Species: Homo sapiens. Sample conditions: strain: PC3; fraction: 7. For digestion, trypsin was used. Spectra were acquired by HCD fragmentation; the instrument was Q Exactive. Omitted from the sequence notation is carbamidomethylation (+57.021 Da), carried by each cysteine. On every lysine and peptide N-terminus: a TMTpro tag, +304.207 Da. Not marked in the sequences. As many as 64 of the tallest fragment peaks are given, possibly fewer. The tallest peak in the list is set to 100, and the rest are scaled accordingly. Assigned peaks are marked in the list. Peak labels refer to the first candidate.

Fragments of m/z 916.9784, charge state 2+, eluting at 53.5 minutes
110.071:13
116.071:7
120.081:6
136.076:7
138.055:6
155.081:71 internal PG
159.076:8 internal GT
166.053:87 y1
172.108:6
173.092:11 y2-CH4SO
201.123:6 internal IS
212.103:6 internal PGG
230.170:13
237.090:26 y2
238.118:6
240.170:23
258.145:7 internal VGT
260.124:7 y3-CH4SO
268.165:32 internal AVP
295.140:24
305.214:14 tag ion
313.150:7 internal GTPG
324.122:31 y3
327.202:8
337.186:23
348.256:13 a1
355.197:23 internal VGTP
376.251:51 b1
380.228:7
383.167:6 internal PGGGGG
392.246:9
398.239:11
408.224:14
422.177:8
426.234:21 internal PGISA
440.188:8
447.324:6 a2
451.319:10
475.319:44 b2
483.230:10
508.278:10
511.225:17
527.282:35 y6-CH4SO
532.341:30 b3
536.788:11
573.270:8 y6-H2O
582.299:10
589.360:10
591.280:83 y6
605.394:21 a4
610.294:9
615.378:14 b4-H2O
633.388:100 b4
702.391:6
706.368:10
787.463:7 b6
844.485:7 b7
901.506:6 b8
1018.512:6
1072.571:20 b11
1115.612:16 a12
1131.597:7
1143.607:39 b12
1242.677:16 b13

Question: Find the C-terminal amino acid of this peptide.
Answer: M (methionine).

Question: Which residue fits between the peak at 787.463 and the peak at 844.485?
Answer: The spacing of 57.022 matches glycine (G), whose residue mass is 57.021.

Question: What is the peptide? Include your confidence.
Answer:
#1 AVGTPGGGGGGAVPGISAM(+15.99)	99%

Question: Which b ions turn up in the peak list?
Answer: b1, b2, b3, b4, b6, b7, b8, b11, b12 and b13.

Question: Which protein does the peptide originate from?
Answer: Protein PRRC2A (PRRC2A, P48634), residues 1350 to 1368.

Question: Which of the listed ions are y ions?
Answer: y1, y2, y3 and y6.